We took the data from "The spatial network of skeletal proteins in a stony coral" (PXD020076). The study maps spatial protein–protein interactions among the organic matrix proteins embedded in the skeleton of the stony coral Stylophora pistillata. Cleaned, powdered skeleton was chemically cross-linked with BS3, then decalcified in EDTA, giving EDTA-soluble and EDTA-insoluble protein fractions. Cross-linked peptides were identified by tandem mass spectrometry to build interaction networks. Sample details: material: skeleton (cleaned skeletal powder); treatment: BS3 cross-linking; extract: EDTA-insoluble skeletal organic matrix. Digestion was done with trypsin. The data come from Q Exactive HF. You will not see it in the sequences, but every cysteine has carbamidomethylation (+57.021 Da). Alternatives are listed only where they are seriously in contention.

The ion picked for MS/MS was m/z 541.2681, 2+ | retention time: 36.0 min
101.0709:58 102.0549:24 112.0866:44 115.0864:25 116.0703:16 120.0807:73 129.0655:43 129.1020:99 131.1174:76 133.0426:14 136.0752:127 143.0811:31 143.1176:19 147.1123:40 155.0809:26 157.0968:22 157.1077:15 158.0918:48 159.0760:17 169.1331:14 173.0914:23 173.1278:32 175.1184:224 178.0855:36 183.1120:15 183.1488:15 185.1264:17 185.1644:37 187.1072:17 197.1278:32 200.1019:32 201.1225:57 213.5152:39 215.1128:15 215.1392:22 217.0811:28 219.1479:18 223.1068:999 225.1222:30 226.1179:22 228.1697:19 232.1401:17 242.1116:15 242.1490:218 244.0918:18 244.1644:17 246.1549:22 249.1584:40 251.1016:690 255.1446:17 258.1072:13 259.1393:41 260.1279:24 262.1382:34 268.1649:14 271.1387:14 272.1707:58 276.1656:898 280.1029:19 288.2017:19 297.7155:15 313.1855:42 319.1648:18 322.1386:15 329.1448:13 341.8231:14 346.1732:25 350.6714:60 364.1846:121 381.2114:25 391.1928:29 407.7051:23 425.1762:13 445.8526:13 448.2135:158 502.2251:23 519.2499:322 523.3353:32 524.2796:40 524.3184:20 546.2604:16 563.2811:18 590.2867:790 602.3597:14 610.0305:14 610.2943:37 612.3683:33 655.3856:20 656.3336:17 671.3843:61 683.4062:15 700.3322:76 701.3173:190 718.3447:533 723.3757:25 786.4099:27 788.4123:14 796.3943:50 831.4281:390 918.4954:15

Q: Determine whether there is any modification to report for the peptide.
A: Yes, it bears deamidation on N8.

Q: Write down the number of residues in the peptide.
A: 10 residues in total.

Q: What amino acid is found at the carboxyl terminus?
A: R (arginine).

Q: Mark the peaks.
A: 175.1184 y1, 276.1656 y2, 391.1928 y3, 448.2135 y4, 519.2499 y5, 260.1279 y5++, 590.2867 y6, 718.3447 y7, 831.4281 y8, 251.1016 b2, 364.1846 b3, 563.2811 b5, 157.1077 y1-H2O, 158.0918 y1-NH3, 259.1393 y2-NH3, 502.2251 y5-NH3, 700.3322 y7-H2O, 701.3173 y7-NH3, 350.6714 y7-H2O++, 407.7051 y8-NH3++, 346.1732 b3-H2O, 223.1068 a2, 115.0864 int. AA-CO, 129.0655 int. AG, 143.0811 int. AA, 200.1019 int. QA, 217.0811 int. N(+0.98)T, 242.1490 int. LQ, 244.0918 int. AGN(+0.98), 271.1387 int. QAA, 313.1855 int. LQA, 101.0709 Imm-Q, 112.0866 Imm-R-NH3, 136.0752 Imm-Y

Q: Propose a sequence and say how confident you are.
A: SYLQAAGN(+0.98)TR
Match confidence: very high

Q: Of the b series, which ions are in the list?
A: b2, b3 and b5.

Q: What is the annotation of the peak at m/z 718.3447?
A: m/z 718.3447 is identified as y7, representing the last 7 residues (QAAGNTR), charge 1+.

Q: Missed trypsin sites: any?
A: The peptide contains none.